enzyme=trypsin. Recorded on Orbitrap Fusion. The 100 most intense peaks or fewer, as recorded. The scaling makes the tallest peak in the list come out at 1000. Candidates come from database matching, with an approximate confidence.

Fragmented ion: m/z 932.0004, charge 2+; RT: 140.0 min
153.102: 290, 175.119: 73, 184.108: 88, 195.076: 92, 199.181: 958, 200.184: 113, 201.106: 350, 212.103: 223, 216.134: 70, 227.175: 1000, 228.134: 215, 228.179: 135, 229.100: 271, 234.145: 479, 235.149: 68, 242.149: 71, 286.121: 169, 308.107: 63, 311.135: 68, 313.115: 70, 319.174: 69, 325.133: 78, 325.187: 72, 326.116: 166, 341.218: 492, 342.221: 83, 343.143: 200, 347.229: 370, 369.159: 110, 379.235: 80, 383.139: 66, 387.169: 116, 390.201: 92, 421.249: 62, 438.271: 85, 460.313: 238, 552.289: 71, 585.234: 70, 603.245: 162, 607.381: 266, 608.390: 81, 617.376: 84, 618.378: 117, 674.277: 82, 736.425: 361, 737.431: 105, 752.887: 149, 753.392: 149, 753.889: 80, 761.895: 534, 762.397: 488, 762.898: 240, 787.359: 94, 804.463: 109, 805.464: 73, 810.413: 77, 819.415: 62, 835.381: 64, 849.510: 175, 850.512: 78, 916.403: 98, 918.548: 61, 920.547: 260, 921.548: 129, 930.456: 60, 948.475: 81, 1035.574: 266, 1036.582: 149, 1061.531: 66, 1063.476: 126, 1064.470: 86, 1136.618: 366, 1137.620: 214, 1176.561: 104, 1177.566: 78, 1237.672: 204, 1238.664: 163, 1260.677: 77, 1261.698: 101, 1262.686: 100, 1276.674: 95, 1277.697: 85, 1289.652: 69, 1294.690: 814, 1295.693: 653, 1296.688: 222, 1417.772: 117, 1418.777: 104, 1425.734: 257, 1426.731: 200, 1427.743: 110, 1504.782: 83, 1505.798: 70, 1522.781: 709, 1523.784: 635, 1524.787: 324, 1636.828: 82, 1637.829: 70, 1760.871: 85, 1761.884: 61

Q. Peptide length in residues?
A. 17 residues in total.

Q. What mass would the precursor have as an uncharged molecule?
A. 1861.986 Da, from (m/z − 1.00728) × 2.

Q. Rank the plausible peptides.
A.
1. ILNPMGTTDAIEFLLSK (very high, 99%)

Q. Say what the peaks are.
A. NP-CO internal 184.108, a2 199.181, a2 M+1 200.184, PM-CO internal 201.106, NP internal 212.103, y2-H2O 216.134, b2 227.175, LN internal 228.134, b2 M+1 228.179, PM internal 229.100, y2 234.145, y2 M+1 235.149, PMG internal 286.121, LNP internal 325.187, b3 341.218, b3 M+1 342.221, NPM internal 343.143, y3 347.229, PMGT internal 387.169, IEF internal 390.201, b4-NH3 421.249, b4 438.271, y4 460.313, b5-NH3 552.289, PMGTTD internal 603.245, y5 607.381, y5 M+1 608.390, y6 736.425, y6 M+1 737.431, y14-H2O(2+) 752.887, y14-H2O(2+) M+1 753.392, y14-H2O(2+) M+2 753.889, y14(2+) 761.895, y14(2+) M+1 762.397, y14(2+) M+2 762.898, b8-H2O 810.413, y7 849.510, y7 M+1 850.512, y8 920.547, y8 M+1 921.548, y9 1035.574, y9 M+1 1036.582, y10 1136.618, y10 M+1 1137.620, y11 1237.672, y12-H2O 1276.674, y12 1294.690, y12 M+1 1295.693, y12 M+2 1296.688, y13 1425.734, y13 M+1 1426.731, y13 M+2 1427.743, y14-H2O 1504.782, y14-H2O M+1 1505.798, y14 1522.781, y14 M+1 1523.784, y14 M+2 1524.787, y15 1636.828, y15 M+1 1637.829

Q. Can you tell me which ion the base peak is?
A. m/z: 227.175 | Ion: b2 | Description: the first 2 residues (IL), charge 1+